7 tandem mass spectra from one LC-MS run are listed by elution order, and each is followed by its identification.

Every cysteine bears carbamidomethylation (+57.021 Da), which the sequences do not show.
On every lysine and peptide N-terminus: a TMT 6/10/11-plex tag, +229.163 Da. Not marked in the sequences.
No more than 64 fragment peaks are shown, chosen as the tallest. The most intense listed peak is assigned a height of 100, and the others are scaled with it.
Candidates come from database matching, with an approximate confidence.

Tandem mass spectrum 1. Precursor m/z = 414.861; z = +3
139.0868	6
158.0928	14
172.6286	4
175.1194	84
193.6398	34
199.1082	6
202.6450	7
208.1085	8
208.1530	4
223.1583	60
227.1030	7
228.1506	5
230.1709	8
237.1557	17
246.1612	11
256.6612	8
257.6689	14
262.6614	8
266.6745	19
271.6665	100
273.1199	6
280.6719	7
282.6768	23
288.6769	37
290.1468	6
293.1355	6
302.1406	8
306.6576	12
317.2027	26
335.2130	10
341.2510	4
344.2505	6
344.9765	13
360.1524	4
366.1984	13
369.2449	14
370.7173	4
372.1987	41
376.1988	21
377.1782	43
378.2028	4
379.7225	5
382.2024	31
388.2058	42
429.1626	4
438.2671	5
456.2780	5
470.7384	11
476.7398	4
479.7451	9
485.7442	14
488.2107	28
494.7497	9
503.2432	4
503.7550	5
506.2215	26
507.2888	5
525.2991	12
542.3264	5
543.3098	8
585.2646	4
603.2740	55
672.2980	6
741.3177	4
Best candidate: RSS(+79.97)PESDR (confident, 98%)
From protein: Zinc finger CCCH domain-containing protein 13 (ZC3H13, Q5T200)
Observed mass: 1241.561 Da
Assigned peaks:
139.0868	6 <unassigned>
158.0928	14 <y1-NH3>
172.6286	4 <unassigned>
175.1194	84 <y1>
193.6398	34 <b1^2+>
199.1082	6 <PE-CO internal>
202.6450	7 <unassigned>
208.1085	8 <unassigned>
208.1530	4 <unassigned>
223.1583	60 <unassigned>
227.1030	7 <PE internal>
228.1506	5 <b2-H2O^2+>
230.1709	8 <tag ion>
237.1557	17 <b2^2+>
246.1612	11 <unassigned>
256.6612	8 <unassigned>
257.6689	14 <unassigned>
262.6614	8 <unassigned>
266.6745	19 <unassigned>
271.6665	100 <b3-H3PO4^2+>
273.1199	6 <y2-NH3>
280.6719	7 <unassigned>
282.6768	23 <unassigned>
288.6769	37 <unassigned>
290.1468	6 <y2>
293.1355	6 <y5-H2O^2+>
302.1406	8 <y5^2+>
306.6576	12 <unassigned>
317.2027	26 <unassigned>
335.2130	10 <unassigned>
341.2510	4 <unassigned>
344.2505	6 <unassigned>
344.9765	13 <unassigned>
360.1524	4 <y3-NH3>
366.1984	13 <unassigned>
369.2449	14 <unassigned>
370.7173	4 <unassigned>
372.1987	41 <unassigned>
376.1988	21 <unassigned>
377.1782	43 <y3>
378.2028	4 <unassigned>
379.7225	5 <unassigned>
382.2024	31 <parent-H3PO4^3+>
388.2058	42 <unassigned>
429.1626	4 <PESD internal>
438.2671	5 <unassigned>
456.2780	5 <b2-NH3>
470.7384	11 <unassigned>
476.7398	4 <unassigned>
479.7451	9 <unassigned>
485.7442	14 <b7-H3PO4^2+>
488.2107	28 <y4-H2O>
494.7497	9 <unassigned>
503.2432	4 <unassigned>
503.7550	5 <unassigned>
506.2215	26 <y4>
507.2888	5 <unassigned>
525.2991	12 <unassigned>
542.3264	5 <b3-H3PO4>
543.3098	8 <unassigned>
585.2646	4 <y5-H2O>
603.2740	55 <y5>
672.2980	6 <y6-H3PO4>
741.3177	4 <unassigned>

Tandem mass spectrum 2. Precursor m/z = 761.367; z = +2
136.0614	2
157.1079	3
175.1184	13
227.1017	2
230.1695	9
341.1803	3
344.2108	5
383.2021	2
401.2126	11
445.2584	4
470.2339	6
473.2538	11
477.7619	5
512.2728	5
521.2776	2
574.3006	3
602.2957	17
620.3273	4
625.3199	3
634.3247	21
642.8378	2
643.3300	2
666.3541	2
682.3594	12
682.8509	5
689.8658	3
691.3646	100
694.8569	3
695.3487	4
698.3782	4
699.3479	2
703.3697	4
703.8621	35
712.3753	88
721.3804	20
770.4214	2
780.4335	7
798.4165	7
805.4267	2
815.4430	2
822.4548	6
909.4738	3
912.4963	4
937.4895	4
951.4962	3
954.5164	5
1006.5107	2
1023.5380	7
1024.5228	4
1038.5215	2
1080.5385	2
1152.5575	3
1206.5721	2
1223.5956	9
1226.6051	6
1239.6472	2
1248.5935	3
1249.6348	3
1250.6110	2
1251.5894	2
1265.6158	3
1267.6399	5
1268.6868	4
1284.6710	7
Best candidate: NEEPVRS(+79.97)PER (confident, 99%)
From protein: SWI/SNF complex subunit SMARCC1 (SMARCC1, Q92922)
Observed mass: 1520.719 Da
Assigned peaks:
136.0614	2 <unassigned>
157.1079	3 <y1-H2O>
175.1184	13 <y1>
227.1017	2 <unassigned>
230.1695	9 <tag ion>
341.1803	3 <unassigned>
344.2108	5 <b1>
383.2021	2 <y3-H2O>
401.2126	11 <y3>
445.2584	4 <a2>
470.2339	6 <y4-H3PO4>
473.2538	11 <b2>
477.7619	5 <b6^2+>
512.2728	5 <b7-H3PO4^2+>
521.2776	2 <unassigned>
574.3006	3 <a3>
602.2957	17 <b3>
620.3273	4 <unassigned>
625.3199	3 <b9-H3PO4^2+>
634.3247	21 <unassigned>
642.8378	2 <unassigned>
643.3300	2 <unassigned>
666.3541	2 <unassigned>
682.3594	12 <unassigned>
682.8509	5 <unassigned>
689.8658	3 <unassigned>
691.3646	100 <unassigned>
694.8569	3 <unassigned>
695.3487	4 <unassigned>
698.3782	4 <unassigned>
699.3479	2 <b4>
703.3697	4 <unassigned>
703.8621	35 <unassigned>
712.3753	88 <parent-H3PO4^2+>
721.3804	20 <unassigned>
770.4214	2 <a5>
780.4335	7 <unassigned>
798.4165	7 <b5>
805.4267	2 <unassigned>
815.4430	2 <unassigned>
822.4548	6 <y7-H3PO4>
909.4738	3 <unassigned>
912.4963	4 <unassigned>
937.4895	4 <b6-NH3>
951.4962	3 <y8-H3PO4>
954.5164	5 <b6>
1006.5107	2 <unassigned>
1023.5380	7 <b7-H3PO4>
1024.5228	4 <unassigned>
1038.5215	2 <unassigned>
1080.5385	2 <y9-H3PO4>
1152.5575	3 <unassigned>
1206.5721	2 <unassigned>
1223.5956	9 <unassigned>
1226.6051	6 <unassigned>
1239.6472	2 <unassigned>
1248.5935	3 <unassigned>
1249.6348	3 <b9-H3PO4>
1250.6110	2 <unassigned>
1251.5894	2 <unassigned>
1265.6158	3 <unassigned>
1267.6399	5 <unassigned>
1268.6868	4 <unassigned>
1284.6710	7 <unassigned>

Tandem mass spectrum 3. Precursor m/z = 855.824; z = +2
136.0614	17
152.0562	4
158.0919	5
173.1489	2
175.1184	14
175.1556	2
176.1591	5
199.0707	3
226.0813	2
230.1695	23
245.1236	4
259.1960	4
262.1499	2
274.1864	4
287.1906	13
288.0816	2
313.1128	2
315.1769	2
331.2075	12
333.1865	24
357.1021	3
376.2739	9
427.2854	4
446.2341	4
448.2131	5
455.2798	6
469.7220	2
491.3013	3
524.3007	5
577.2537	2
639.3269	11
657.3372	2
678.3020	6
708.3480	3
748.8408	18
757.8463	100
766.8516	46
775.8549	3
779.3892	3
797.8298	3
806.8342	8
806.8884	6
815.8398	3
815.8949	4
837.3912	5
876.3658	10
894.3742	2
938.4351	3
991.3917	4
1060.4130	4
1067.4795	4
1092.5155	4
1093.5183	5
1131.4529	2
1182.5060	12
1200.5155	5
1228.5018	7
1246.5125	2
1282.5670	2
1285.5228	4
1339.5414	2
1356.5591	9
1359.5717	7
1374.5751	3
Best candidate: GPAS(+79.97)DS(+79.97)ETEDASR (confident, 98%)
From protein: Protein IWS1 homolog (IWS1, Q96ST2)
Observed mass: 1709.633 Da
Assigned peaks:
136.0614	17 <unassigned>
152.0562	4 <unassigned>
158.0919	5 <y1-NH3>
173.1489	2 <unassigned>
175.1184	14 <y1>
175.1556	2 <unassigned>
176.1591	5 <unassigned>
199.0707	3 <unassigned>
226.0813	2 <unassigned>
230.1695	23 <tag ion>
245.1236	4 <y2-NH3>
259.1960	4 <a1>
262.1499	2 <y2>
274.1864	4 <unassigned>
287.1906	13 <b1>
288.0816	2 <unassigned>
313.1128	2 <unassigned>
315.1769	2 <y3-H2O>
331.2075	12 <unassigned>
333.1865	24 <y3>
357.1021	3 <unassigned>
376.2739	9 <unassigned>
427.2854	4 <a3>
446.2341	4 <unassigned>
448.2131	5 <y4>
455.2798	6 <b3>
469.7220	2 <unassigned>
491.3013	3 <unassigned>
524.3007	5 <b4-H3PO4>
577.2537	2 <y5>
639.3269	11 <b5-H3PO4>
657.3372	2 <unassigned>
678.3020	6 <y6>
708.3480	3 <unassigned>
748.8408	18 <unassigned>
757.8463	100 <unassigned>
766.8516	46 <unassigned>
775.8549	3 <unassigned>
779.3892	3 <unassigned>
797.8298	3 <unassigned>
806.8342	8 <parent-H3PO4^2+>
806.8884	6 <unassigned>
815.8398	3 <unassigned>
815.8949	4 <unassigned>
837.3912	5 <unassigned>
876.3658	10 <y8-H3PO4>
894.3742	2 <unassigned>
938.4351	3 <unassigned>
991.3917	4 <y9-H3PO4>
1060.4130	4 <unassigned>
1067.4795	4 <unassigned>
1092.5155	4 <unassigned>
1093.5183	5 <unassigned>
1131.4529	2 <unassigned>
1182.5060	12 <unassigned>
1200.5155	5 <unassigned>
1228.5018	7 <unassigned>
1246.5125	2 <unassigned>
1282.5670	2 <unassigned>
1285.5228	4 <unassigned>
1339.5414	2 <unassigned>
1356.5591	9 <unassigned>
1359.5717	7 <unassigned>
1374.5751	3 <unassigned>

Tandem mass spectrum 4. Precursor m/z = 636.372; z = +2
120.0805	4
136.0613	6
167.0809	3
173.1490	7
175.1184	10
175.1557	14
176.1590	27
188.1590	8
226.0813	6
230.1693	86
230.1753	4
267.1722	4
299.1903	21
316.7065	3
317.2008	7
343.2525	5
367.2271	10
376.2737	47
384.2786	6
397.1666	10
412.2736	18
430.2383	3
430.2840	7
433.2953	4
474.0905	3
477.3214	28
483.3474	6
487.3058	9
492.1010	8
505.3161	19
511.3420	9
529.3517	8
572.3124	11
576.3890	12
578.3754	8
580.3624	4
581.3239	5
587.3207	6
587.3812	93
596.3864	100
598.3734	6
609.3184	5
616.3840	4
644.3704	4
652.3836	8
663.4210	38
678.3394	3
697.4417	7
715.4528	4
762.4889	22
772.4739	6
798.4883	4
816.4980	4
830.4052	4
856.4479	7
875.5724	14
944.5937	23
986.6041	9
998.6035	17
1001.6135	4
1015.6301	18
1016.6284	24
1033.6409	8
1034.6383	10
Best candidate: S(+79.97)LVSVTK (confident, 99%)
Observed mass: 1270.729 Da
Assigned peaks:
120.0805	4 <unassigned>
136.0613	6 <unassigned>
167.0809	3 <unassigned>
173.1490	7 <unassigned>
175.1184	10 <unassigned>
175.1557	14 <unassigned>
176.1590	27 <unassigned>
188.1590	8 <unassigned>
226.0813	6 <unassigned>
230.1693	86 <tag ion>
230.1753	4 <unassigned>
267.1722	4 <unassigned>
299.1903	21 <unassigned>
316.7065	3 <unassigned>
317.2008	7 <unassigned>
343.2525	5 <unassigned>
367.2271	10 <unassigned>
376.2737	47 <y1>
384.2786	6 <unassigned>
397.1666	10 <b1>
412.2736	18 <b2-H3PO4>
430.2383	3 <unassigned>
430.2840	7 <unassigned>
433.2953	4 <unassigned>
474.0905	3 <unassigned>
477.3214	28 <y2>
483.3474	6 <unassigned>
487.3058	9 <unassigned>
492.1010	8 <unassigned>
505.3161	19 <unassigned>
511.3420	9 <b3-H3PO4>
529.3517	8 <unassigned>
572.3124	11 <unassigned>
576.3890	12 <y3>
578.3754	8 <unassigned>
580.3624	4 <unassigned>
581.3239	5 <a3>
587.3207	6 <unassigned>
587.3812	93 <parent-H3PO4^2+>
596.3864	100 <unassigned>
598.3734	6 <b4-H3PO4>
609.3184	5 <b3>
616.3840	4 <unassigned>
644.3704	4 <unassigned>
652.3836	8 <unassigned>
663.4210	38 <y4>
678.3394	3 <b4-H2O>
697.4417	7 <b5-H3PO4>
715.4528	4 <unassigned>
762.4889	22 <y5>
772.4739	6 <unassigned>
798.4883	4 <b6-H3PO4>
816.4980	4 <unassigned>
830.4052	4 <unassigned>
856.4479	7 <unassigned>
875.5724	14 <y6>
944.5937	23 <unassigned>
986.6041	9 <unassigned>
998.6035	17 <unassigned>
1001.6135	4 <unassigned>
1015.6301	18 <unassigned>
1016.6284	24 <unassigned>
1033.6409	8 <unassigned>
1034.6383	10 <unassigned>

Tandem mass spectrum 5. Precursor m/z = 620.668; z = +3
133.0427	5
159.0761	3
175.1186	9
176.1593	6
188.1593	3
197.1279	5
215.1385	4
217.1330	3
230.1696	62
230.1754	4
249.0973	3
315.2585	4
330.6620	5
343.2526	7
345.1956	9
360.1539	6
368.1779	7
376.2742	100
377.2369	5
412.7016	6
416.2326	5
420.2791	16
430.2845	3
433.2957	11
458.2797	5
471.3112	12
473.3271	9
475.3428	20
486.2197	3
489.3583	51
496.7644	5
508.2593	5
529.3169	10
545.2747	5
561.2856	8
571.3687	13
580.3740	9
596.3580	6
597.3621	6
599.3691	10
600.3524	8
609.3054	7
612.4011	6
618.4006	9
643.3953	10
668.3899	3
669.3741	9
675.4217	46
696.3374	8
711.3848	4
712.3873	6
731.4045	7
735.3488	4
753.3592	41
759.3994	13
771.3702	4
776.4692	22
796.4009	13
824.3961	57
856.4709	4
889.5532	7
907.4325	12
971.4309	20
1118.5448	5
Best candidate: DYTSGAM(+15.99)LTGELK (confident, 99%)
From protein: Tryptophan--tRNA ligase, cytoplasmic (WARS1, P23381)
Observed mass: 1858.982 Da
Assigned peaks:
133.0427	5 <unassigned>
159.0761	3 <TG internal>
175.1186	9 <unassigned>
176.1593	6 <unassigned>
188.1593	3 <unassigned>
197.1279	5 <LT-H2O internal>
215.1385	4 <LT internal>
217.1330	3 <unassigned>
230.1696	62 <tag ion>
230.1754	4 <unassigned>
249.0973	3 <unassigned>
315.2585	4 <unassigned>
330.6620	5 <unassigned>
343.2526	7 <unassigned>
345.1956	9 <b1>
360.1539	6 <unassigned>
368.1779	7 <unassigned>
376.2742	100 <y1>
377.2369	5 <unassigned>
412.7016	6 <unassigned>
416.2326	5 <unassigned>
420.2791	16 <unassigned>
430.2845	3 <unassigned>
433.2957	11 <unassigned>
458.2797	5 <unassigned>
471.3112	12 <unassigned>
473.3271	9 <unassigned>
475.3428	20 <unassigned>
486.2197	3 <unassigned>
489.3583	51 <y2>
496.7644	5 <unassigned>
508.2593	5 <b2>
529.3169	10 <unassigned>
545.2747	5 <unassigned>
561.2856	8 <unassigned>
571.3687	13 <unassigned>
580.3740	9 <unassigned>
596.3580	6 <unassigned>
597.3621	6 <unassigned>
599.3691	10 <unassigned>
600.3524	8 <unassigned>
609.3054	7 <b3>
612.4011	6 <unassigned>
618.4006	9 <y3>
643.3953	10 <unassigned>
668.3899	3 <unassigned>
669.3741	9 <unassigned>
675.4217	46 <y4>
696.3374	8 <b4>
711.3848	4 <unassigned>
712.3873	6 <unassigned>
731.4045	7 <unassigned>
735.3488	4 <b5-H2O>
753.3592	41 <b5>
759.3994	13 <unassigned>
771.3702	4 <unassigned>
776.4692	22 <y5>
796.4009	13 <a6>
824.3961	57 <b6>
856.4709	4 <unassigned>
889.5532	7 <y6>
907.4325	12 <b7-CH4SO>
971.4309	20 <b7>
1118.5448	5 <unassigned>

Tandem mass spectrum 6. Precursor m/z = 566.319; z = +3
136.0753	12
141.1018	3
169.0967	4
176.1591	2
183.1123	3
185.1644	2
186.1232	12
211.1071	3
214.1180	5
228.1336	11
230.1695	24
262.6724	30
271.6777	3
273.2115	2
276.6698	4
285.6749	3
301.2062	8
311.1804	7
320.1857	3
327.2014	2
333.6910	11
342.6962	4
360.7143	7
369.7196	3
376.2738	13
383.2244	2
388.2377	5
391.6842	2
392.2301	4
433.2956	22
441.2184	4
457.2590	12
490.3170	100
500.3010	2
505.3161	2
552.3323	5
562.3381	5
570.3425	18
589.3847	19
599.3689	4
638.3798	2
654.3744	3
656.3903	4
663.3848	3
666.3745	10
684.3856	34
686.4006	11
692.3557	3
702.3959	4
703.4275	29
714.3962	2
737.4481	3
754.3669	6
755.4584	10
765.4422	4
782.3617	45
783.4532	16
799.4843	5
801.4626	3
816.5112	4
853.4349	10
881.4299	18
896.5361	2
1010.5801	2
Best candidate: ASS(+79.97)LNVLNVGGK (confident, 98%)
Observed mass: 1695.935 Da
Assigned peaks:
136.0753	12 <unassigned>
141.1018	3 <unassigned>
169.0967	4 <unassigned>
176.1591	2 <unassigned>
183.1123	3 <unassigned>
185.1644	2 <unassigned>
186.1232	12 <NV-CO internal>
211.1071	3 <unassigned>
214.1180	5 <NV internal>
228.1336	11 <LN internal>
230.1695	24 <tag ion>
262.6724	30 <unassigned>
271.6777	3 <unassigned>
273.2115	2 <a1>
276.6698	4 <unassigned>
285.6749	3 <unassigned>
301.2062	8 <b1>
311.1804	7 <unassigned>
320.1857	3 <unassigned>
327.2014	2 <LNV internal>
333.6910	11 <unassigned>
342.6962	4 <unassigned>
360.7143	7 <unassigned>
369.7196	3 <unassigned>
376.2738	13 <y1>
383.2244	2 <unassigned>
388.2377	5 <b2>
391.6842	2 <unassigned>
392.2301	4 <unassigned>
433.2956	22 <y2>
441.2184	4 <unassigned>
457.2590	12 <b3-H3PO4>
490.3170	100 <y3>
500.3010	2 <unassigned>
505.3161	2 <unassigned>
552.3323	5 <unassigned>
562.3381	5 <unassigned>
570.3425	18 <b4-H3PO4>
589.3847	19 <y4>
599.3689	4 <unassigned>
638.3798	2 <unassigned>
654.3744	3 <unassigned>
656.3903	4 <unassigned>
663.3848	3 <unassigned>
666.3745	10 <unassigned>
684.3856	34 <b5-H3PO4>
686.4006	11 <y5-NH3>
692.3557	3 <unassigned>
702.3959	4 <unassigned>
703.4275	29 <y5>
714.3962	2 <unassigned>
737.4481	3 <unassigned>
754.3669	6 <a5>
755.4584	10 <unassigned>
765.4422	4 <unassigned>
782.3617	45 <b5>
783.4532	16 <b6-H3PO4>
799.4843	5 <y6-NH3>
801.4626	3 <unassigned>
816.5112	4 <y6>
853.4349	10 <a6>
881.4299	18 <b6>
896.5361	2 <b7-H3PO4>
1010.5801	2 <b8-H3PO4>

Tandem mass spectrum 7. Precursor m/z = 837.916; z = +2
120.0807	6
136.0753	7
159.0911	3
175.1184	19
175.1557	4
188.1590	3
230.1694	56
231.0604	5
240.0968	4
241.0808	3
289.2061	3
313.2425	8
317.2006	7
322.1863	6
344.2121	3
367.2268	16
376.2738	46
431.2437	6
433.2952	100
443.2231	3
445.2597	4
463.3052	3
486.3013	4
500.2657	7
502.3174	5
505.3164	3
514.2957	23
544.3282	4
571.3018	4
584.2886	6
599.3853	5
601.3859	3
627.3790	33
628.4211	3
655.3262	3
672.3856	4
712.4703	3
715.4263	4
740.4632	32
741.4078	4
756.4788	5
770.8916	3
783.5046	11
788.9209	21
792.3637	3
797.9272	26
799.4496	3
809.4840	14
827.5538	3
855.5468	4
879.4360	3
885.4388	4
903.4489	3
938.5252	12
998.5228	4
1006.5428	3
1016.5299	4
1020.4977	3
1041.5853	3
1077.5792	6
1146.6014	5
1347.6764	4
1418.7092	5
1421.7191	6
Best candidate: SNS(+79.97)AWQIYLQR (confident, 99%)
From protein: Misshapen-like kinase 1 (MINK1, Q8N4C8)
Observed mass: 1673.817 Da
Assigned peaks:
120.0807	6 <unassigned>
136.0753	7 <immonium Y>
159.0911	3 <immonium W>
175.1184	19 <y1>
175.1557	4 <unassigned>
188.1590	3 <unassigned>
230.1694	56 <tag ion>
231.0604	5 <unassigned>
240.0968	4 <unassigned>
241.0808	3 <unassigned>
289.2061	3 <a1>
313.2425	8 <unassigned>
317.2006	7 <b1>
322.1863	6 <unassigned>
344.2121	3 <unassigned>
367.2268	16 <unassigned>
376.2738	46 <unassigned>
431.2437	6 <b2>
433.2952	100 <unassigned>
443.2231	3 <unassigned>
445.2597	4 <unassigned>
463.3052	3 <unassigned>
486.3013	4 <unassigned>
500.2657	7 <b3-H3PO4>
502.3174	5 <unassigned>
505.3164	3 <unassigned>
514.2957	23 <unassigned>
544.3282	4 <unassigned>
571.3018	4 <b4-H3PO4>
584.2886	6 <unassigned>
599.3853	5 <unassigned>
601.3859	3 <unassigned>
627.3790	33 <unassigned>
628.4211	3 <unassigned>
655.3262	3 <unassigned>
672.3856	4 <unassigned>
712.4703	3 <unassigned>
715.4263	4 <unassigned>
740.4632	32 <unassigned>
741.4078	4 <unassigned>
756.4788	5 <unassigned>
770.8916	3 <unassigned>
783.5046	11 <unassigned>
788.9209	21 <parent-H3PO4^2+>
792.3637	3 <unassigned>
797.9272	26 <unassigned>
799.4496	3 <unassigned>
809.4840	14 <unassigned>
827.5538	3 <unassigned>
855.5468	4 <unassigned>
879.4360	3 <unassigned>
885.4388	4 <b6-H3PO4>
903.4489	3 <unassigned>
938.5252	12 <unassigned>
998.5228	4 <b7-H3PO4>
1006.5428	3 <y7>
1016.5299	4 <unassigned>
1020.4977	3 <unassigned>
1041.5853	3 <unassigned>
1077.5792	6 <y8>
1146.6014	5 <y9-H3PO4>
1347.6764	4 <unassigned>
1418.7092	5 <unassigned>
1421.7191	6 <unassigned>

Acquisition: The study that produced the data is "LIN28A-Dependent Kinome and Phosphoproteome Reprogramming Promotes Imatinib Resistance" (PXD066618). The sample was taken from Homo sapiens. The study compares the proteome and phosphoproteome of the K562 chronic myeloid leukemia cell line with an imatinib-resistant derivative (ImR), cultured with or without imatinib, to find mediators of tyrosine kinase inhibitor resistance. Further TMT plexes compare ImR cells with LIN28A shRNA knockdown against scrambled control, and K562 cells overexpressing LIN28A against empty vector. Each run is a high-pH fraction of one multiplexed TMT-11plex pool, so conditions are mixed within each run. Conditions of this sample: material: cells; medium: IMDM with GlutaMAX and 10% fetal bovine serum; extract: pSer/pThr phosphopeptides (Ti4+-IMAC). Protein digestion was performed with trypsin. MS2 spectra: HCD, acquired on Q Exactive Plus.